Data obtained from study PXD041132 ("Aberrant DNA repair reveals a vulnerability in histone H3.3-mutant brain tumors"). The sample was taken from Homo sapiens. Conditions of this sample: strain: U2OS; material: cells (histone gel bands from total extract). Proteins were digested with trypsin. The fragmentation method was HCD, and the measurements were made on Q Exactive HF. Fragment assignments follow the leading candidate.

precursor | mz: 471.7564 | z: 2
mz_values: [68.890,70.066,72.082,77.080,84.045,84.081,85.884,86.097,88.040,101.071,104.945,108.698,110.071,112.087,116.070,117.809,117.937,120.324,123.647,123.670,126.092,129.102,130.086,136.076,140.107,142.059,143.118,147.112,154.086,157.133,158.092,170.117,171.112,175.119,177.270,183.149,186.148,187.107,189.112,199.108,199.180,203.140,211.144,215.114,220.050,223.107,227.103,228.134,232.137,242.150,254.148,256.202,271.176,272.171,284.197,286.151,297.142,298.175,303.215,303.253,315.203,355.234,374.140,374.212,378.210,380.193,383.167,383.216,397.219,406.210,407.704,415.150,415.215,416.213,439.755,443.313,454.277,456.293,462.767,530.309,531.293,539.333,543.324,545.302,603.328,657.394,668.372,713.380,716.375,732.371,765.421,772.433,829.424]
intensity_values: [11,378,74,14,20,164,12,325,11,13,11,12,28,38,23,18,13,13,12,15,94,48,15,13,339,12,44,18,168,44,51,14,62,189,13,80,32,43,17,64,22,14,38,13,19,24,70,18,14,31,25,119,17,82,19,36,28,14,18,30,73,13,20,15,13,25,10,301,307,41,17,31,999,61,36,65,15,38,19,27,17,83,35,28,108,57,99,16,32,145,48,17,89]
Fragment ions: {"y6++": 415.215, "P immonium": 70.066, "L/I immonium": 86.097, "y6-CH4SO++": 383.216, "y1": 175.119, "y5": 732.371, "y4": 603.328, "y5-CH4SO": 668.372, "y6": 829.424, "y4-CH4SO": 539.333, "y2": 272.171, "a2": 183.149, "int(PE)": 227.103, "int(PE-CO)": 199.108, "y1-NH3": 158.092, "y6-CH4SO": 765.421, "y6-H2O++": 406.210, "R-NH3 immonium": 112.087, "y3": 456.293, "b2": 211.144, "p-CH4SO++": 439.755, "int(PEM(ox))": 374.140, "E-H2O immonium": 84.045}
Match: LPEM(ox)K(prop)PR, probability 90%
Elemental formula: C41H71N11O12S | Calculated mass: 941.5004 Da | Mass error: -2.3 ppm | Explained intensity: 55% | Backbone bonds with an ion: 6 of 6 | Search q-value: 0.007 | Organism: Homo sapiens | Observed mass: 941.498 Da | Stretches of unproven order: none